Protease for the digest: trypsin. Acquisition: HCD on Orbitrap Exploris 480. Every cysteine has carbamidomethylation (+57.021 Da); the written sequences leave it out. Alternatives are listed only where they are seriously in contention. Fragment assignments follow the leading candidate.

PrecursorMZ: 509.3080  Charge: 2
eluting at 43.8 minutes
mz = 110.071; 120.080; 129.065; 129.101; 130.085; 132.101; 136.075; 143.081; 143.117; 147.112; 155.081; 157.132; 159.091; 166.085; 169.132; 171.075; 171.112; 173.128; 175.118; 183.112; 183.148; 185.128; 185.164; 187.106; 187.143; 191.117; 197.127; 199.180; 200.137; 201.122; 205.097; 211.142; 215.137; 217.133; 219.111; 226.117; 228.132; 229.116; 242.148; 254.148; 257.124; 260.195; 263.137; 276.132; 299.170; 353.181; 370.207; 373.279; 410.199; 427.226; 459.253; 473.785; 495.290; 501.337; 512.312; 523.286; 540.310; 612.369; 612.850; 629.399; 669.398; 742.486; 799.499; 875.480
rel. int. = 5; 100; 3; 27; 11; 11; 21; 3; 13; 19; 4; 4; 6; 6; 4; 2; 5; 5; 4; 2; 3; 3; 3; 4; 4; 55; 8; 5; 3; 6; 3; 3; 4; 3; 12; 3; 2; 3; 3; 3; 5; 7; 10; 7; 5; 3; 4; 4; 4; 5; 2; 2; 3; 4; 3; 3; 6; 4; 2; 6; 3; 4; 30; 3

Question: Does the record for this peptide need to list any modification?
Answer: Negative.

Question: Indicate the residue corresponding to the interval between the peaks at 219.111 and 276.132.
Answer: gap=57.021; residue=glycine (G); residue mass=57.021

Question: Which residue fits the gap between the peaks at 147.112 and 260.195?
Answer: Observed 113.083, residue mass 113.084, matched to leucine or isoleucine (L/I).

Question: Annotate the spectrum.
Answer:
  147.112 y1 +K
  260.195 y2 +I
  373.279 y3 +L
  501.337 y4 +Q
  629.399 y5 +Q
  742.486 y6 +L
  799.499 y7 +G
  473.785 y8²⁺ +F
  219.111 b2 +AF
  276.132 b3 +G
  129.101 y1-H2O
  130.085 y1-NH3
  612.369 y5-NH3
  191.117 a2
  143.117 internal-GL-CO
  171.112 internal-GL
  205.097 internal-FG
  242.148 internal-LQ
  257.124 internal-QQ
  299.170 internal-GLQ
  370.207 internal-LQQ
  427.226 internal-GLQQ
  120.080 imm. F

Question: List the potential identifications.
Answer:
#1 AFGLQQLIK [99%]

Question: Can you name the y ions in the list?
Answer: y1, y2, y3, y4, y5, y6, y7 and y8.

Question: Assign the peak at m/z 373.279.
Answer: At m/z 373.279 the ion is y3, which denotes the last 3 residues (LIK), charge 1+.

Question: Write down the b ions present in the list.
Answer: b2 and b3.